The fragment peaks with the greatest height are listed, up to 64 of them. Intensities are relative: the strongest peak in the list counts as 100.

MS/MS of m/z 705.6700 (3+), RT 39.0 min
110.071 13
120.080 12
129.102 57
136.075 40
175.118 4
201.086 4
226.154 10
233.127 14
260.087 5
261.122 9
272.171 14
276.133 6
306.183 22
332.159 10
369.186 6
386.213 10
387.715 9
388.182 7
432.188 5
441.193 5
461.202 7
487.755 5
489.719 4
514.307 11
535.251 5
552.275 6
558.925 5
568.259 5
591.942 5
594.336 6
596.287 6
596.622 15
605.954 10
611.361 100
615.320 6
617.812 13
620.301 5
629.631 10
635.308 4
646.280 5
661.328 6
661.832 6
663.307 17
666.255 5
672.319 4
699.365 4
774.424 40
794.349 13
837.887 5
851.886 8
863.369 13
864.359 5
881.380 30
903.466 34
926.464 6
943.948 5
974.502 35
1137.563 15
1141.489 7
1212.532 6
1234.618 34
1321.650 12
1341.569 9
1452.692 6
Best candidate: KSGDFQMSPYAEYPKNPR (0.99)
Precursor mass error: -0.5 ppm; Neutral mass: 2113.988 Da
Peak labels: 120.080 is immonium F; 136.075 is immonium Y; 175.118 is y1+; 201.086 is int(AE); 226.154 is int(PK); 233.127 is int(PY-CO); 260.087 is int(SGD); 261.122 is int(PY); 272.171 is y2+; 276.133 is int(FQ); 306.183 is y5++; 332.159 is b6++; 369.186 is y3-NH3+; 386.213 is y3+; 387.715 is y6++; 388.182 is b4+; 432.188 is b8-H2O++; 441.193 is b8++; 461.202 is int(PYAE); 487.755 is y8++; 489.719 is b9++; 514.307 is y4+; 535.251 is b5+; 594.336 is y5-NH3+; 611.361 is y5+; 617.812 is y10++; 635.308 is a6+; 646.280 is b6-NH3+; 661.328 is y11++; 661.832 is y11++ isotope; 663.307 is b6+; 774.424 is y6+; 794.349 is b7+; 863.369 is b8-H2O+; 864.359 is b8-NH3+; 881.380 is b8+; 903.466 is y7+; 974.502 is y8+; 1137.563 is y9+; 1141.489 is b10+; 1212.532 is b11+; 1234.618 is y10+; 1321.650 is y11+; 1341.569 is b12+; 1452.692 is y12+

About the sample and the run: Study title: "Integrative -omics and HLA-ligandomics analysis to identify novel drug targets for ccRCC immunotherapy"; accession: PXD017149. This sample is of Homo sapiens origin. Conditions of this sample: material: tumor tissue; clinical group: clear cell renal cell carcinoma; extract: HLA class II peptides (Tü39 and L243 immunoprecipitation). These peptides were analyzed without prior protease digestion. Recorded with HCD fragmentation (instrument: LTQ Orbitrap).